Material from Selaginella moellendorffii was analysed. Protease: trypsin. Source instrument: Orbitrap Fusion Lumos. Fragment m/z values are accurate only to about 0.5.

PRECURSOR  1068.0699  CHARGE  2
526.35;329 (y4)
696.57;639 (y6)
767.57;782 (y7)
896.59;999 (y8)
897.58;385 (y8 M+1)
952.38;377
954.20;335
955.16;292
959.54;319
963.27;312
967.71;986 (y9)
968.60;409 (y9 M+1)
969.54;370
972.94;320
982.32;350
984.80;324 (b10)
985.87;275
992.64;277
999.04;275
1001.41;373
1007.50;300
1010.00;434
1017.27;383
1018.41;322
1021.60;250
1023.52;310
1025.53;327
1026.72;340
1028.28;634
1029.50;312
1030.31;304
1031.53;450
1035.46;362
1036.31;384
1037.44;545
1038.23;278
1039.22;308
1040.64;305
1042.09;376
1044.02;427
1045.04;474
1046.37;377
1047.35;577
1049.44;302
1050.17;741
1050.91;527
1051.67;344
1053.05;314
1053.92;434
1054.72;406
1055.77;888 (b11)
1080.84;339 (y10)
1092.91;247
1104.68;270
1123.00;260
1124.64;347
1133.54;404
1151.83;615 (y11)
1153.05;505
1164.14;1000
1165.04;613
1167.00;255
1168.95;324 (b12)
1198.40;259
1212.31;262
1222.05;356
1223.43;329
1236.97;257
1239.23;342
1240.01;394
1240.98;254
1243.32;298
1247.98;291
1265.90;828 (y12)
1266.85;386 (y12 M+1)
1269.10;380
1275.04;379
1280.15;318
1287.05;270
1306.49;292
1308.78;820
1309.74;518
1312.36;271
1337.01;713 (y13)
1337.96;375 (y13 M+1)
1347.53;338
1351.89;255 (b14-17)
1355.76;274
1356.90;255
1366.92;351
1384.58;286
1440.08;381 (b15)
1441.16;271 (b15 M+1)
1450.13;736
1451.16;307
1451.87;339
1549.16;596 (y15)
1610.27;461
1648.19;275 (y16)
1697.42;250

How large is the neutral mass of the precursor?
2134.125 Da, which is the difference m/z − 1.00728 multiplied by 2.

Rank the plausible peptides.
ESTGLVVLANALAEAGLSTYR
P(correct): 0.99

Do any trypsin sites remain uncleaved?
The peptide contains none.

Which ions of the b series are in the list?
b10, b11, b12 and b15.

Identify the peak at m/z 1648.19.
The annotation at m/z 1648.19 is y16, which stands for the last 16 residues (VVLANALAEAGLSTYR), charge 1+.